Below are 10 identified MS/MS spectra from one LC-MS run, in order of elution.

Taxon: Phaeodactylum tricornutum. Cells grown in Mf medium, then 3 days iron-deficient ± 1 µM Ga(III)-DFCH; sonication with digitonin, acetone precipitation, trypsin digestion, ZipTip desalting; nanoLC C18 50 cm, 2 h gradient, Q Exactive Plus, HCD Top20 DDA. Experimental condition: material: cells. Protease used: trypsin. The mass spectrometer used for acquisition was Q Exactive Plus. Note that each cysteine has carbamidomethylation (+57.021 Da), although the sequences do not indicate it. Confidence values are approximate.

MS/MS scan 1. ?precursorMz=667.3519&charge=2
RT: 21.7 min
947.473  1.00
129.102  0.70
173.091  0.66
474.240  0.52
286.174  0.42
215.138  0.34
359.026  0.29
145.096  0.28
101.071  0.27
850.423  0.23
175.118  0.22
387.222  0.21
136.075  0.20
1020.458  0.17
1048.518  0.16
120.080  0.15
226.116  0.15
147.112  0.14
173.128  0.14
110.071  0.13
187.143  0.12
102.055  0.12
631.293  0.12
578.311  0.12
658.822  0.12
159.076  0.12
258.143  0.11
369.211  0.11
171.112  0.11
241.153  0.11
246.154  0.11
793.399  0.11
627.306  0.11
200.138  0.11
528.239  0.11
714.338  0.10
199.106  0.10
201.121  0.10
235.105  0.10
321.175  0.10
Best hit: TALTPGGSASAVSSK, 99%
Intensity explained: 66% | Measured neutral mass: 1332.689 Da | Residues whose order the peaks leave open: T1-A2, G7-A9, S10-V12
Fragment ions: y1-H2O at 129.102 | a2 at 145.096 | y1 at 147.112 | internal SA at 159.076 | internal AV at 171.112 | b2 at 173.091 | internal LT-CO at 187.143 | internal TP at 199.106 | internal LT at 215.138 | internal SAV at 258.143 | b3 at 286.174 | y3 at 321.175 | b4-H2O at 369.211 | b4 at 387.222 | y11²⁺ at 474.240 | y6 at 578.311 | y9 at 793.399 | y10 at 850.423 | y11 at 947.473 | y12 at 1048.518

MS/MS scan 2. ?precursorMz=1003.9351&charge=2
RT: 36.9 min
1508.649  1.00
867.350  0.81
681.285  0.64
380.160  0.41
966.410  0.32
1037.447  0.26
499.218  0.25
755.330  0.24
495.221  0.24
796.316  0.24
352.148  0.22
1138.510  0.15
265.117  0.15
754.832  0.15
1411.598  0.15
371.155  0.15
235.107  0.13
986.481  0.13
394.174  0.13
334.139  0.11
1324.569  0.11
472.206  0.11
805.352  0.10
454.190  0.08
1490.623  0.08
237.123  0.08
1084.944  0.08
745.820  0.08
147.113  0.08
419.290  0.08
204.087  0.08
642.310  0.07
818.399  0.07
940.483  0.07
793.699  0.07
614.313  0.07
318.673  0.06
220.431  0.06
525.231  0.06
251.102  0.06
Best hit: FSYTPSGETAVADGETCSK, 99%
Intensity explained: 86% | Measured neutral mass: 2005.856 Da | Residues whose order the peaks leave open: F1-S2, G7-E8, G14-E15, C17-S18
Fragment ions: y1 at 147.113 | b2 at 235.107 | internal YT-CO at 237.123 | internal SY at 251.102 | internal YT at 265.117 | internal SYT-H2O at 334.139 | internal SYT at 352.148 | internal PSGE at 371.155 | b3-H2O at 380.160 | y3 at 394.174 | internal PSGET at 472.206 | y4 at 495.221 | b4 at 499.218 | y6 at 681.285 | y15-H2O²⁺ at 745.820 | y15²⁺ at 754.832 | y15²⁺ M+1 at 755.330 | y7 at 796.316 | y16²⁺ at 805.352 | y8 at 867.350 | y9 at 966.410 | y10 at 1037.447 | y11 at 1138.510 | y13 at 1324.569 | y14 at 1411.598 | y15 at 1508.649

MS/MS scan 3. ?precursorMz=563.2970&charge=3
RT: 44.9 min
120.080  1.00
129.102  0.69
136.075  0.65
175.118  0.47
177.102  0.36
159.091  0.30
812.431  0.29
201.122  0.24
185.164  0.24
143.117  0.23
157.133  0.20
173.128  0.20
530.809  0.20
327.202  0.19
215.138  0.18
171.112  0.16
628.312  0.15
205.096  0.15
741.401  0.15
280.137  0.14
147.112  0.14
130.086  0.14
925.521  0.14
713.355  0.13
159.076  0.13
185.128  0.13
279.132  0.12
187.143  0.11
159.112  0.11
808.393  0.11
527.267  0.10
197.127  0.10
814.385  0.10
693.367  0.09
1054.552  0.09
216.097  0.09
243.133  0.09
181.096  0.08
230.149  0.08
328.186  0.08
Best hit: GFLTSQELALTNTHR, 99%
Intensity explained: 35% | Measured neutral mass: 1686.869 Da | Residues whose order the peaks leave open: G1-F2, L3-Q6, N12-H14
Fragment ions: F immonium at 120.080 | y1 at 175.118 | a2 at 177.102 | b2 at 205.096 | y4 at 527.267 | y5 at 628.312 | y6 at 741.401 | y7 at 812.431 | y8 at 925.521 | y9 at 1054.552

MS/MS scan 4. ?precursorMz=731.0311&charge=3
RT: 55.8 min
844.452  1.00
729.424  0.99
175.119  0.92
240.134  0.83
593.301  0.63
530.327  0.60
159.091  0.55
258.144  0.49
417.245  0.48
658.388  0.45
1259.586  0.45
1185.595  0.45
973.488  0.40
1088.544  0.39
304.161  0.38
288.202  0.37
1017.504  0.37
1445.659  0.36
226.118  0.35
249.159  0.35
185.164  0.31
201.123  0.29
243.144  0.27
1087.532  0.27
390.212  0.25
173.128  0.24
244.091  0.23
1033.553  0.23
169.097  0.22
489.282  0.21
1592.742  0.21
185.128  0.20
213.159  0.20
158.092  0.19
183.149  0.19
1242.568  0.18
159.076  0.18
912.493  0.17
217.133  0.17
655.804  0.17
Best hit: GSIVNKFWGDNEDAQLLER, 99%
Intensity explained: 71% | Measured neutral mass: 2190.071 Da | Residues whose order the peaks leave open: G1-I3, V4-K6, G9-D10
Fragment ions: y1-NH3 at 158.092 | W immonium at 159.091 | internal SI-CO at 173.128 | y1 at 175.119 | internal IV-CO at 185.164 | internal SI at 201.123 | internal IV at 213.159 | b3-H2O at 240.134 | internal NK at 243.144 | internal NE at 244.091 | b3 at 258.144 | y2 at 304.161 | internal NKF at 390.212 | y3 at 417.245 | internal VNKF at 489.282 | y4 at 530.327 | y5 at 658.388 | y6 at 729.424 | y7 at 844.452 | y8 at 973.488 | y9 at 1087.532 | y11-NH3 at 1242.568 | y11 at 1259.586 | y12 at 1445.659 | y13 at 1592.742

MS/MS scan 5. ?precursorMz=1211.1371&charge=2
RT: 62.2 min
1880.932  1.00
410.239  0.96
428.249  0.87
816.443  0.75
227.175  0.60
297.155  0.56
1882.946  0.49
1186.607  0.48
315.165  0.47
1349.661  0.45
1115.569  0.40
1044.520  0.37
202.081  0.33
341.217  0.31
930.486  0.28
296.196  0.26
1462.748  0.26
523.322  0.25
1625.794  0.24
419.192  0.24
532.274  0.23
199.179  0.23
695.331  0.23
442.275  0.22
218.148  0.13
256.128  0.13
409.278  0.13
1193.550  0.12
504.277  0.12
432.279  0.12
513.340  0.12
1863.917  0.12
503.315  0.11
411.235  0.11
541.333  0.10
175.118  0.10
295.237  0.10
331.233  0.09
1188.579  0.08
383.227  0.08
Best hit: LINSLPSAYLYAANNPSEATIAK, 99%
Intensity explained: 81% | Measured neutral mass: 2420.260 Da | Residues whose order the peaks leave open: P6-Y9, P16-E18, A22-K23
Fragment ions: a2 at 199.179 | internal NS at 202.081 | y2 at 218.148 | b2 at 227.175 | internal PSA at 256.128 | internal INS-H2O at 297.155 | internal INS at 315.165 | y3 at 331.233 | b3 at 341.217 | b4-H2O at 410.239 | internal PSAY at 419.192 | b4 at 428.249 | y4 at 432.279 | y5 at 503.315 | a5 at 513.340 | b5-H2O at 523.322 | internal PSAYL at 532.274 | b5 at 541.333 | y8 at 816.443 | y9 at 930.486 | y10 at 1044.520 | y11 at 1115.569 | y12 at 1186.607 | y13 at 1349.661 | y14 at 1462.748 | y18-NH3 at 1863.917 | y18 at 1880.932

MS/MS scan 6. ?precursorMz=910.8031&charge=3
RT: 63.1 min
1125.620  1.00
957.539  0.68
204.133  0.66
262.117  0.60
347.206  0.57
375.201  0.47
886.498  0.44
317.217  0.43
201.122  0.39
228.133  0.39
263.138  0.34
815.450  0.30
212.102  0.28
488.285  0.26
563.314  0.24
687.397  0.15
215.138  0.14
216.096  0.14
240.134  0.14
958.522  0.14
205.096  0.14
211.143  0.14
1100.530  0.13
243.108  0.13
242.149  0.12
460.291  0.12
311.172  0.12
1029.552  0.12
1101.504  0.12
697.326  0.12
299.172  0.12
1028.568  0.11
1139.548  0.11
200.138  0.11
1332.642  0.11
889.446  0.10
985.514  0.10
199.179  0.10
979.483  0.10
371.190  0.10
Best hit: FGGLIGQATALM(+15.99)SGGNNPAAAQEQLLGK, 90%
Intensity explained: 74% | Measured neutral mass: 2729.387 Da | Residues whose order the peaks leave open: F1-G2, G6-N17, E23-L25, G27-K28
Fragment ions: y2 at 204.133 | b2 at 205.096 | internal NP at 212.102 | internal GGL at 228.133 | internal PAA at 240.134 | internal QL at 242.149 | b3 at 262.117 | internal IGQ at 299.172 | internal PAAA at 311.172 | y3 at 317.217 | a4 at 347.206 | internal EQL at 371.190 | b4 at 375.201 | a5 at 460.291 | b5 at 488.285 | y11²⁺ at 563.314 | y6 at 687.397 | y7 at 815.450 | y8 at 886.498 | y9 at 957.539 | y10 at 1028.568 | y11 at 1125.620

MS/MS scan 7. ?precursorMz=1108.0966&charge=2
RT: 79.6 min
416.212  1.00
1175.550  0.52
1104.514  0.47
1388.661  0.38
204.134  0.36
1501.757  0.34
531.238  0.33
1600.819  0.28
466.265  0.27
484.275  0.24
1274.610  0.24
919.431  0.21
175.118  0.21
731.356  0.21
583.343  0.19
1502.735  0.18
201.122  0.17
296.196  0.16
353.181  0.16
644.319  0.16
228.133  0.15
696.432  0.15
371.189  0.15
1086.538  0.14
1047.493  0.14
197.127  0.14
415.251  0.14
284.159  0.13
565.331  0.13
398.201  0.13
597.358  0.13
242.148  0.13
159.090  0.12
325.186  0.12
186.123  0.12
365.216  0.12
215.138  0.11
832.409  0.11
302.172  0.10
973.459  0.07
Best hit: LSLTSIVLNVAGQSTSLDPDGK, 99%
Intensity explained: 77% | Measured neutral mass: 2214.179 Da | Residues whose order the peaks leave open: L1-S2, L3-T4, S5-I6, P19-D20, G21-K22
Fragment ions: y2-H2O at 186.123 | internal LT-H2O at 197.127 | b2 at 201.122 | y2 at 204.134 | internal LT at 215.138 | internal LN at 228.133 | internal SLT-H2O at 284.159 | b3-H2O at 296.196 | internal SLT at 302.172 | y4-H2O at 398.201 | b4 at 415.251 | y4 at 416.212 | b5-H2O at 484.275 | y5 at 531.238 | b6-H2O at 597.358 | y6 at 644.319 | b7-H2O at 696.432 | y7 at 731.356 | y8 at 832.409 | y9 at 919.431 | y10 at 1047.493 | y11 at 1104.514 | y12 at 1175.550 | y13 at 1274.610 | y14 at 1388.661 | y15 at 1501.757 | y16 at 1600.819

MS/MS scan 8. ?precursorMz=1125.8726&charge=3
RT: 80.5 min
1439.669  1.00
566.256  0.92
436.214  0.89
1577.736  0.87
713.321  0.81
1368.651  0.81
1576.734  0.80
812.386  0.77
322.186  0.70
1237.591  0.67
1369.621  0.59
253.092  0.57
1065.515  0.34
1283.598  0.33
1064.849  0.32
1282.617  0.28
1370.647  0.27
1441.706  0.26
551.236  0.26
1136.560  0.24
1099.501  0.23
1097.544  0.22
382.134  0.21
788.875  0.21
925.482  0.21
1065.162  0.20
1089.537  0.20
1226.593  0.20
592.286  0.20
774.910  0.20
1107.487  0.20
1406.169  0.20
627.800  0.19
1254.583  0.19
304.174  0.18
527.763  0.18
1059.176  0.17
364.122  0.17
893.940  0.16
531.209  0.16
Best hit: AIHDEFVIEEALMTTVHAM(+15.99)TATQAVVDSSSR, 90%
Intensity explained: 67% | Measured neutral mass: 3374.596 Da | Residues whose order the peaks leave open: A1-H3, D4-E5, L12-V16, M19-V26, S28-R31
Fragment ions: internal HD at 253.092 | b3-H2O at 304.174 | b3 at 322.186 | internal HDE-H2O at 364.122 | internal HDE at 382.134 | y4 at 436.214 | b9²⁺ at 527.763 | y5 at 551.236 | b5 at 566.256 | b10²⁺ at 592.286 | b11²⁺ at 627.800 | b6 at 713.321 | y15²⁺ at 788.875 | b7 at 812.386 | b8 at 925.482 | b11 at 1254.583 | y24²⁺ at 1282.617 | y13 at 1368.651 | y14 at 1439.669 | y15 at 1576.734 | y15 M+1 at 1577.736

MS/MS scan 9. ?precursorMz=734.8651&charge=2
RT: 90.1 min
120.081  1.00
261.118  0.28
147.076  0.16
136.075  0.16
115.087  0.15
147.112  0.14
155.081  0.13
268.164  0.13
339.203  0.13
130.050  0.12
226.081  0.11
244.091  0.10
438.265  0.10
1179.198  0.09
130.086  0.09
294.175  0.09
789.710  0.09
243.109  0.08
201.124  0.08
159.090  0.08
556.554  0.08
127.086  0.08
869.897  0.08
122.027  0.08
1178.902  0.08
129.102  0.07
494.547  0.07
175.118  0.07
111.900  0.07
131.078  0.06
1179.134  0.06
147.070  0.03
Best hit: GPLAVFSNFFQNQ, 99%
Intensity explained: 56% | Measured neutral mass: 1467.716 Da | Residues whose order the peaks leave open: G1-P2, F6-Q11
Fragment ions: F immonium at 120.081 | a2 at 127.086 | y1-NH3 at 130.050 | y1 at 147.076 | b2 at 155.081 | y2-H2O at 243.109 | y2-NH3 at 244.091 | y2 at 261.118 | b3 at 268.164 | b4 at 339.203 | b5 at 438.265

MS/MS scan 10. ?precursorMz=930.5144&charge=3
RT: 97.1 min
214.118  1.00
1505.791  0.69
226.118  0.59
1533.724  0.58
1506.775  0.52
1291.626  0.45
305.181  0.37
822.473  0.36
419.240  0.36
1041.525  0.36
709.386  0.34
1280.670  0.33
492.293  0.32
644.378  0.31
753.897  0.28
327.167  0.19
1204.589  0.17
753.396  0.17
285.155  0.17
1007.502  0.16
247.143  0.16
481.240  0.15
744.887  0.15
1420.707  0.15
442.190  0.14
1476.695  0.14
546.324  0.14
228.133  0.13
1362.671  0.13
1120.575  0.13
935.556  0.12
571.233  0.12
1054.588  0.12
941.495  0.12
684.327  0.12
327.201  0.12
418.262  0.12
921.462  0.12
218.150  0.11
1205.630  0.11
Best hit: VFIGQVVDTLVLPQTDEILYQLSAK, 90%
Intensity explained: 44% | Measured neutral mass: 2788.521 Da | Residues whose order the peaks leave open: V1-F2, I3-V6, V7-L12, P13-Q14, T15-E17, A24-K25
Fragment ions: y2 at 218.150 | b2 at 247.143 | internal GQV at 285.155 | y3 at 305.181 | internal PQT at 327.167 | internal QVV at 327.201 | y4 at 418.262 | internal PQTD at 442.190 | y5 at 546.324 | internal PQTDE at 571.233 | b6 at 644.378 | y6 at 709.386 | y13-NH3²⁺ at 744.887 | y13²⁺ at 753.396 | y13²⁺ M+1 at 753.897 | y7 at 822.473 | y8 at 935.556 | b10-H2O at 1054.588 | y11 at 1280.670 | y13 at 1505.791